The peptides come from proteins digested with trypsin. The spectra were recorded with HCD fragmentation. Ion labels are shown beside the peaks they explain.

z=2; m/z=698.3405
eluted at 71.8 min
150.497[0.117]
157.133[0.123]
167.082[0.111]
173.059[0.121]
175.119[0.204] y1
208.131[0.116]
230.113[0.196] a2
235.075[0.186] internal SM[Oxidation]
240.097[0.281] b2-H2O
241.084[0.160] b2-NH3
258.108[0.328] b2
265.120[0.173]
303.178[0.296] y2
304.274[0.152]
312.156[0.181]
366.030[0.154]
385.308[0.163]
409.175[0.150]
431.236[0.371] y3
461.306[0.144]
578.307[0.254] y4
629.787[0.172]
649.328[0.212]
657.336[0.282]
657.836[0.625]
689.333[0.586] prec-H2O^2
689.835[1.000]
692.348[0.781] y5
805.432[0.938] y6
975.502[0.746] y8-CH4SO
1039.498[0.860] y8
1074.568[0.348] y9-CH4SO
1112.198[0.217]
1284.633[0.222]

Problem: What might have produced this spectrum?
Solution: QEVSM[Oxidation]LNFQQR (99%)

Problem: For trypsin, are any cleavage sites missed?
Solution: The peptide contains none.

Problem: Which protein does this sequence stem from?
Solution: Uncharacterized protein (Bd1319, Q6MND9, Bdellovibrio bacteriovorus), residues 267 to 277.

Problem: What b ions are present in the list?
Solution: b2.

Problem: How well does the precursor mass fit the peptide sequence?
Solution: Calc. m/z 698.3379, error +3.7 ppm.